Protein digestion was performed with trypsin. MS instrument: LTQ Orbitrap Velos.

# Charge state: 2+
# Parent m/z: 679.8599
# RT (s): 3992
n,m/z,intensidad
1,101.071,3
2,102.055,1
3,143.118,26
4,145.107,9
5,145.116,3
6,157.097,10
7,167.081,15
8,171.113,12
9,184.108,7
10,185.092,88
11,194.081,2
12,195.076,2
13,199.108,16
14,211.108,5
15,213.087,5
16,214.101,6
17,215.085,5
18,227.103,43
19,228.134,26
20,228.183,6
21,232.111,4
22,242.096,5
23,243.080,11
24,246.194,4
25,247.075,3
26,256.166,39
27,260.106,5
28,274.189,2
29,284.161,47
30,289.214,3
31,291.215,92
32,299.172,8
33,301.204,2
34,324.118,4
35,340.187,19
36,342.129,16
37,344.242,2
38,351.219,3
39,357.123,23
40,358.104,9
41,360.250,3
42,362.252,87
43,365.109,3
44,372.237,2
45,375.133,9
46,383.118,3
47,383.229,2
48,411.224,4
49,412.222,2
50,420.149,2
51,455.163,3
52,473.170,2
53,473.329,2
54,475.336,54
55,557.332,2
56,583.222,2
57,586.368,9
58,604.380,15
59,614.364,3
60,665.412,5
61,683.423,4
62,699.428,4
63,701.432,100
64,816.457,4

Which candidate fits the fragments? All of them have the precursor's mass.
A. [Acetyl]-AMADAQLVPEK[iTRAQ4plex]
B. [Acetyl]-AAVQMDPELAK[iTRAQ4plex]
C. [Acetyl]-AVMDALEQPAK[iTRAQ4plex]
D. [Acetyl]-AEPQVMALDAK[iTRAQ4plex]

Pick B, [Acetyl]-AAVQMDPELAK[iTRAQ4plex].

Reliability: firm, 99%
Fragment matches: 701.43 y5; 291.22 y1; 185.09 b2; 362.25 y2; 475.34 y3; 284.16 b3; 227.10 internal PE; 256.17 a3; 228.13 internal VQ; 143.12 internal AV-CO; 340.19 internal PEL; 342.13 internal DPE; 199.11 internal PE-CO; 167.08 b2-H2O; 604.38 y4; 171.11 internal AV; 157.10 a2; 586.37 y4-H2O; 375.13 internal QMD; 299.17 internal AVQ; 213.09 internal DP; 260.11 internal QM; 816.46 y6; 683.42 y5-H2O; 232.11 internal QM-CO; 411.22 internal PELA; 324.12 internal DPE-H2O; 101.07 Imm-Q; 351.22 y5++; 247.08 internal MD; 473.17 internal MDPE; 344.24 y2-H2O; 274.19 y1-NH3; 412.22 b4; 102.06 Imm-E